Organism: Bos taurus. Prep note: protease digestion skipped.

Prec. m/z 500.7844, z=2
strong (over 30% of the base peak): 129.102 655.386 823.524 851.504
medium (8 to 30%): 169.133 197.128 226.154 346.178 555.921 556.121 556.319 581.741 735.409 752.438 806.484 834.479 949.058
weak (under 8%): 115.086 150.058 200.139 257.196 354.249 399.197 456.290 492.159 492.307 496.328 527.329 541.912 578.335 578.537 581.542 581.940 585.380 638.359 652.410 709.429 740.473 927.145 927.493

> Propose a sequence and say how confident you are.
KKAQAQPVM
Conf.: very high, 99%

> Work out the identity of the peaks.
| m/z | ion |
|---|---|
| 150.06 | y1+ |
| 257.20 | b2+ |
| 346.18 | y3+ |
| 399.20 | int. AQAQ |
| 456.29 | b4+ |
| 527.33 | b5+ |
| 638.36 | b6-NH3+ |
| 655.39 | b6+ |
| 735.41 | b7-NH3+ |
| 752.44 | b7+ |
| 834.48 | b8-NH3+ |
| 851.50 | b8+ |

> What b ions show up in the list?
b2, b4, b5, b6, b7 and b8.

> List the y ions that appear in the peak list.
y1 and y3.

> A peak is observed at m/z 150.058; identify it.
At m/z 150.058 the ion is y1+, which denotes the last residue (M), charge 1+.